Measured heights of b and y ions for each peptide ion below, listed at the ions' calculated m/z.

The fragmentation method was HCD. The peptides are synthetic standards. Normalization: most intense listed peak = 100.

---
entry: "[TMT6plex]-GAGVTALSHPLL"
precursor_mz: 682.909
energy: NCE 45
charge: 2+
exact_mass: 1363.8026
masses: [132.102,245.186,287.192,342.239,358.229,415.250,514.319,615.366,686.403,799.488,886.520]
heights: [2,25,12,13,18,44,61,82,100,41,25]
label: ["y1","y2","b1","y3","b2","b3","b4","b5","b6","b7","b8"]

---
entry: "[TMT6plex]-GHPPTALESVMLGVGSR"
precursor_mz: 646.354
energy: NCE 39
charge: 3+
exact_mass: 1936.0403
masses: [175.119,212.629,261.155,262.151,287.192,309.682,319.172,360.206,395.724,418.241,424.251,452.266,475.262,516.787,521.303,560.303,588.346,609.838,675.358,719.387,757.406,790.441,818.455,903.525,905.487,1032.568,1034.530,1147.614,1218.668,1319.699,1416.752]
heights: [7,3,10,1,13,1,6,28,48,4,100,19,28,17,4,12,20,1,1,26,4,4,9,1,21,1,15,6,4,3,2]
label: ["y1","b2²⁺","b3²⁺","y2","b1","b4²⁺","y3","b5²⁺","b6²⁺","y4","b2","b7²⁺","y5","b8²⁺","b3","b9²⁺","y6","b10²⁺","b11²⁺","y7","y15²⁺","b6","y8","b7","y9","b8","y10","y11","b10","y13","y14"]

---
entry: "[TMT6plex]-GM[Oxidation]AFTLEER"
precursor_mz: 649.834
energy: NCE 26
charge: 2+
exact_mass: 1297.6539
masses: [175.119,287.192,304.162,433.204,434.227,505.264,546.288,652.333,753.380,794.404,865.441,866.464,995.507,1012.477,1124.550]
heights: [50,5,100,2,5,3,4,7,9,4,7,11,35,1,14]
label: ["y1","b1","y2","y3","b2","b3","y4","b4","b5","y6","y7","b6","b7","y8","b8"]

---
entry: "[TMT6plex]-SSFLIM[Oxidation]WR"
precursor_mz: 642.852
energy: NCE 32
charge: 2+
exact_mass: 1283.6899
masses: [175.119,317.202,361.198,404.234,551.303,621.318,664.387,734.402,777.471,881.470,924.506,968.502,1110.586]
heights: [56,22,22,16,38,6,97,3,100,3,38,12,6]
label: ["y1","b1","y2","b2","b3","y4","b4","y5","b5","y6","b6","y7","b7"]

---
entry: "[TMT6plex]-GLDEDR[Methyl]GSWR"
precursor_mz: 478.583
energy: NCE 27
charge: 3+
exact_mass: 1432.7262
masses: [175.119,338.188,395.701,400.276,448.230,460.223,465.248,505.252,515.303,537.275,630.315,644.345,759.372]
heights: [8,69,55,3,2,100,4,9,58,5,17,26,26]
label: ["y1","y5²⁺","y6²⁺","b2","y3","y7²⁺","b6²⁺","y4","b3","b8²⁺","b9²⁺","b4","b5"]

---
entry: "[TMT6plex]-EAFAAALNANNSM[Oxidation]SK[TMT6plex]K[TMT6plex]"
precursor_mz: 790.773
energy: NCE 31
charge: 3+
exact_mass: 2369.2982
masses: [359.213,367.270,376.276,410.786,430.250,484.304,527.820,577.318,584.842,641.863,648.355,677.382,719.393,733.534,734.403,790.430,790.945,820.566,826.464,861.982,897.501,903.514,967.601,971.035,998.022,1006.554,1017.557,1054.633,1088.594,1168.676,1202.637,1282.719,1316.680,1353.756,1467.799]
heights: [17,6,12,5,14,2,5,14,4,6,15,6,19,2,6,100,26,6,7,6,7,13,2,7,5,7,8,4,6,2,4,3,2,1,2]
label: ["b1","y2²⁺","y1","y3²⁺","b2","y4²⁺","y5²⁺","b3","y6²⁺","y7²⁺","b4","y8²⁺","b5","y2","y9²⁺","b6","y10²⁺","y3","y11²⁺","y12²⁺","y13²⁺","b7","y4","y14²⁺","b15²⁺","y15²⁺","b8","y5","b9","y6","b10","y7","b11","y8","y9"]

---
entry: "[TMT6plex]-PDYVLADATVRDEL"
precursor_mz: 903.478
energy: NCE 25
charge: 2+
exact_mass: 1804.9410
masses: [442.250,605.313,704.382,715.896,773.409,803.426,817.466,837.930,888.503,918.453,989.490,1003.530,1074.567,1102.574,1175.615,1201.642,1364.706]
heights: [86,12,17,28,51,100,11,79,15,10,16,85,9,22,7,7,64]
label: ["b2","b3","b4","b11²⁺","b12²⁺","y7","b5","b13²⁺","b6","y8","y9","b7","b8","y10","b9","y11","y12"]

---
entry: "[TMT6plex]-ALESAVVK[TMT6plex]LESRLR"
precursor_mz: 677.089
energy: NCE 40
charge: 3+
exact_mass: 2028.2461
masses: [175.119,266.172,288.203,301.207,414.291,444.304,531.336,543.334,565.864,615.398,628.903,630.366,660.379,685.445,701.403,743.967,749.966,773.463,793.482,800.472,808.488,865.030,871.532,899.540,928.074]
heights: [86,5,27,87,42,6,35,49,11,16,49,31,8,18,52,22,51,13,10,48,11,18,16,22,100]
label: ["y1","y4²⁺","y2","b1","b2","y3","y4","b3","y7²⁺","y8²⁺","b8²⁺","b4","y5","b9²⁺","b5","y11²⁺","b10²⁺","y6","b11²⁺","b6","y12²⁺","y13²⁺","b12²⁺","b7","b13²⁺"]